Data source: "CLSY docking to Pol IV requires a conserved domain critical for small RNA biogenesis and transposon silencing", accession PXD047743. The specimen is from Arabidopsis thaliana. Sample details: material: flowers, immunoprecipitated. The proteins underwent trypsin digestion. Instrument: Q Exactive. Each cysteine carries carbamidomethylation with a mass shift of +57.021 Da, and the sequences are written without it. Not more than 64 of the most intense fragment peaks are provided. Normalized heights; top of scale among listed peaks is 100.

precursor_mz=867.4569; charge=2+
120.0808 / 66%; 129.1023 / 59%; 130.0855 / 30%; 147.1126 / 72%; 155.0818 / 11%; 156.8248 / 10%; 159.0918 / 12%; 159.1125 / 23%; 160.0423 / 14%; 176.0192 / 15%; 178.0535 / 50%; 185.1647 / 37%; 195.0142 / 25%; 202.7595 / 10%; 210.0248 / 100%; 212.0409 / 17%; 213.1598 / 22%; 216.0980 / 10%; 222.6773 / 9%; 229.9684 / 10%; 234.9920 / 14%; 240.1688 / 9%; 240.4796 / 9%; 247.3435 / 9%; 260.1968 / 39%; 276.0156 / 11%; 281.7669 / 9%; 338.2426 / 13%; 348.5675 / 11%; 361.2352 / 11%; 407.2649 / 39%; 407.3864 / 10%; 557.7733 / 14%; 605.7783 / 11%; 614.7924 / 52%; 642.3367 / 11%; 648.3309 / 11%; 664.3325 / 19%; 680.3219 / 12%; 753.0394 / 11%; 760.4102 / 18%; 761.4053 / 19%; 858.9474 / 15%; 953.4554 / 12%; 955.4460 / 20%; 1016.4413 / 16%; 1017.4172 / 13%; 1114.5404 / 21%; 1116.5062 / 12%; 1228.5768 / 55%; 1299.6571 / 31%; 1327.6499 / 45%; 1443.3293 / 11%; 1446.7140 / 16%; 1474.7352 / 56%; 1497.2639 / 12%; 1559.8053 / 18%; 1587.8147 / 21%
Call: VLSEEERAAENVFIK (very likely, 90%)
Modifications: none; Elemental formula: C76H124N20O26; From protein: Uncharacterized protein At2g27730, mitochondrial (At2g27730, Q9ZUX4); Position in protein: 19-33; Observed mass: 1732.899 Da; Order not shown by the fragments: V1-L2, S3-E10
Explained peaks: 147.1126 y1; 120.0808 immonium F; 129.1023 y1-H2O; 1474.7352 b13; 1228.5768 b11; 614.7924 b11++; 1327.6499 b12; 260.1968 y2; 407.2649 y3; 185.1647 a2; 1299.6571 a12; 130.0855 y1-NH3; 213.1598 b2; 1587.8147 b14; 1114.5404 b10; 664.3325 b12++; 1559.8053 a14; 1446.7140 a13; 858.9474 parent-NH3++; 557.7733 b10++